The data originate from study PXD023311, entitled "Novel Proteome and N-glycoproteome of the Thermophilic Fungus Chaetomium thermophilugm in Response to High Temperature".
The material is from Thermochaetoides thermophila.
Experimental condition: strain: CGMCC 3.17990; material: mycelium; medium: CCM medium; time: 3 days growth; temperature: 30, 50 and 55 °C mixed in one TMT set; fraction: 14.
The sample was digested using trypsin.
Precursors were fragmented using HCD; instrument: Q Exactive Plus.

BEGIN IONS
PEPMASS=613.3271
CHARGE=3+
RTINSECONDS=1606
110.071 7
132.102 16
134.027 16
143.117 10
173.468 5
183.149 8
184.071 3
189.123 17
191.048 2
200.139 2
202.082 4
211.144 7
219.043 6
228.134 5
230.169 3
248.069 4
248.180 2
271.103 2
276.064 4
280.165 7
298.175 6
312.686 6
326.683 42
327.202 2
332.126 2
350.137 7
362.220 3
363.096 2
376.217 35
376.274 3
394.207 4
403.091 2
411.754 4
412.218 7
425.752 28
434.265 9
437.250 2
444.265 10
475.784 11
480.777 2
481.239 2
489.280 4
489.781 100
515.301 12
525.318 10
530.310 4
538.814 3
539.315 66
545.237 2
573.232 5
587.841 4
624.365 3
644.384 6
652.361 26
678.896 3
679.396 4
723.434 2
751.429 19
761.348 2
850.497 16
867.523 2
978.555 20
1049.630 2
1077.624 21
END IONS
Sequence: [+229.1629]-VDAHVVQVPLSN[+0.9840]C[+57.0215]GL
Certainty: strong
Monoisotopic mass: 1836.9607 Da; Cleavages seen: 11 of 14; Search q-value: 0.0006; Protein match: Uncharacterized protein (CTHT_0068470, G0SH28); Position in protein: 124-138
Annotation: 132.102 -> y1; 189.123 -> y2; 761.348 -> y7; 444.265 -> b2; 515.301 -> b3; 652.361 -> b4; 326.683 -> b4(2+); 751.429 -> b5; 376.217 -> b5(2+); 850.497 -> b6; 425.752 -> b6(2+); 978.555 -> b7; 489.781 -> b7(2+); 1077.624 -> b8; 539.315 -> b8(2+); 587.841 -> b9(2+); 644.384 -> b10(2+); 480.777 -> b7-H2O(2+); 530.310 -> b8-H2O(2+); 678.896 -> b11-H2O(2+); 624.365 -> a4; 723.434 -> a5; 1049.630 -> a8; 183.149 -> internal PL-CO; 200.139 -> internal VQ-CO; 211.144 -> internal PL; 228.134 -> internal VQ; 248.069 -> internal N[+0.9840]C[+57.0215]-CO; 276.064 -> internal N[+0.9840]C[+57.0215]; 280.165 -> internal PLS-H2O; 298.175 -> internal PLS; 327.202 -> internal VVQ; 363.096 -> internal SN[+0.9840]C[+57.0215]; 573.232 -> internal PLSN[+0.9840]C[+57.0215]; 110.071 -> immonium H; 230.169 -> whole tag; 679.396 -> b11-H2O(2+) iso1